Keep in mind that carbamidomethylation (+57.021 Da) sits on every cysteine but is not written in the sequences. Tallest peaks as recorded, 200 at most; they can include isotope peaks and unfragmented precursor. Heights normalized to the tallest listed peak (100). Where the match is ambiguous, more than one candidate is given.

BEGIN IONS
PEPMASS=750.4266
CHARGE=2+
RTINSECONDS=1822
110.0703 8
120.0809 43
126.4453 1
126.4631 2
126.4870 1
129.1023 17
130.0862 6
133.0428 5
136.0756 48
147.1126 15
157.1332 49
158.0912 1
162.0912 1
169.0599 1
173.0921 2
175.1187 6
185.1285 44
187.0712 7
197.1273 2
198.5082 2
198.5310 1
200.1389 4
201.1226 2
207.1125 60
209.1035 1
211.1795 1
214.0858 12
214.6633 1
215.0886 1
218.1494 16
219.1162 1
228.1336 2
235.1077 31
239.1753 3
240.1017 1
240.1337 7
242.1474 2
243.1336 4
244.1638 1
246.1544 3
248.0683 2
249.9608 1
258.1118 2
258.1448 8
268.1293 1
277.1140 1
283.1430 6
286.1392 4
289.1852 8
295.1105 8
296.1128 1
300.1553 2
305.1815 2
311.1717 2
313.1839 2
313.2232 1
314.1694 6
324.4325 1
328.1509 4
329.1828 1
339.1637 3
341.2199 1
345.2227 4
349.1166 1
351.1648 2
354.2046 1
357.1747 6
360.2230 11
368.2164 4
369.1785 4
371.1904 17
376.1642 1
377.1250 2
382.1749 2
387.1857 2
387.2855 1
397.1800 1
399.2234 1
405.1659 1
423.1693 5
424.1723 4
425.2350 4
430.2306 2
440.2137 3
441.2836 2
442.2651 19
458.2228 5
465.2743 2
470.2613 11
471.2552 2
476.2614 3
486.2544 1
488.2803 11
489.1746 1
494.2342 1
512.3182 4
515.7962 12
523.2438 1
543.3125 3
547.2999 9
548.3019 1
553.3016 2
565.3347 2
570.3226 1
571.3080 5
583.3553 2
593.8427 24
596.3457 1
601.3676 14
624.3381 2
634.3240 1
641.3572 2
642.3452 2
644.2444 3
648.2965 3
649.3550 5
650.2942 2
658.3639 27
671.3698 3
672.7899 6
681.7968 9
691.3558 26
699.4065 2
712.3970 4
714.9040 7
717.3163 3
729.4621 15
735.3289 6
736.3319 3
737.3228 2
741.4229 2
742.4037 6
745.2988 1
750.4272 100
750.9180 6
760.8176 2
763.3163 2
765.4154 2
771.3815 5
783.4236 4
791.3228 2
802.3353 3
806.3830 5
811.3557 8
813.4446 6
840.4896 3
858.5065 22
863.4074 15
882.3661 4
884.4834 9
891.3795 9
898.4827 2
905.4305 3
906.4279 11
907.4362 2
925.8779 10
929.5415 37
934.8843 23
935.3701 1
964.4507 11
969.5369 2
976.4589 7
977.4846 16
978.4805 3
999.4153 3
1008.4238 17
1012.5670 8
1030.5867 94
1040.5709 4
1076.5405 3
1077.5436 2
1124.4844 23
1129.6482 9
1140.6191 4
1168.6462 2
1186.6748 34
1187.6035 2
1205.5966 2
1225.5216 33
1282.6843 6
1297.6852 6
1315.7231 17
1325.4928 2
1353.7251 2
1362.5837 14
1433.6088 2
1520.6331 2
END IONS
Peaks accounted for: 147.1126 = y1 +K | 218.1494 = y2 +A | 289.1852 = y3 +A | 360.2230 = y4 +A | 488.2803 = y5 +Q | 601.3676 = y6 +L | 729.4621 = y7 +K | 858.5065 = y8 +E | 929.5415 = y9 +A | 465.2743 = y9(2+) | 1030.5867 = y10 +T | 515.7962 = y10(2+) | 1129.6482 = y11 +V | 565.3347 = y11(2+) | 1186.6748 = y12 +G | 593.8427 = y12(2+) | 1315.7231 = y13 +E | 658.3639 = y13(2+) | 714.9040 = y14(2+) +L | 185.1285 = b2 +AL | 314.1694 = b3 +E | 371.1904 = b4 +G | 470.2613 = b5 +V | 571.3080 = b6 +T | 642.3452 = b7 +A | 771.3815 = b8 +E | 1012.5670 = b10 +KL | 1140.6191 = b11 +Q | 1282.6843 = b13 +AA | 1353.7251 = b14 +A | 129.1023 = y1-H2O | 130.0862 = y1-NH3 | 200.1389 = y2-H2O | 201.1226 = y2-NH3 | 471.2552 = y5-NH3 | 840.4896 = y8-H2O | 1168.6462 = y12-H2O | 649.3550 = y13-H2O(2+) | 553.3016 = b6-H2O | 624.3381 = b7-H2O | 157.1332 = a2 | 442.2651 = a5 | 543.3125 = a6 | 741.4229 = p-H2O(2+) | 750.4272 = p(2+) | 169.0599 = internal EG-H2O | 173.0921 = internal TA | 187.0712 = internal EG | 240.1337 = internal EK-H2O | 242.1474 = internal LQ | 243.1336 = internal LE | 258.1448 = internal EK | 268.1293 = internal EGV-H2O | 286.1392 = internal EGV | 300.1553 = internal LEG | 311.1717 = internal AEK-H2O | 313.1839 = internal LQA | 329.1828 = internal AEK | 387.1857 = internal EGVT | 399.2234 = internal LEGV | 430.2306 = internal TAEK | 441.2836 = internal KLQA
Candidates:
* ALEGVTAEKLQAAAK, 0.99
Monoisotopic mass: 1498.8355 Da
Precursor mass error: +2.1 ppm
Cleavages seen: 14 of 14
From protein: Cytochrome b-c1 complex subunit 2, mitochondrial (SMACR_07797, A0A8S8ZML6)
Protein positions: 402-416
Organism: Sordaria macrospora
Measured neutral mass: 1498.839 Da
Probable second peptide in the scan: AYFSCTSAHTCTGDGSAMVAR (3+), giving 175.1187 = y1 | 235.1077 = b2 | 246.1544 = y2 | 345.2227 = y3 | 382.1749 = b3 | 476.2614 = y4 | 547.2999 = y5 | 691.3558 = y7 | 806.3830 = y8 | 863.4074 = y9 | 964.4507 = y10 | 1124.4844 = y11 | 1225.5216 = y12 | 1362.5837 = y13

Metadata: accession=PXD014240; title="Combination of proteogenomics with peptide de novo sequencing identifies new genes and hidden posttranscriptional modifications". Sampled organism(s): Sordaria macrospora. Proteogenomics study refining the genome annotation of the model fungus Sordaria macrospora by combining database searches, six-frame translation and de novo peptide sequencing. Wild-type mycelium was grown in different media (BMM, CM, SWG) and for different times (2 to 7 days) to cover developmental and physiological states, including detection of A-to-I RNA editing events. Recorded for this sample: strain: R19027 (wild type); genotype: wild type; genome: PRJNA391581; material: mycelium; time: 7 days; medium: BMM liquid medium; method: trypsin digestion, pH 8. Proteins were proteolysed with trypsin.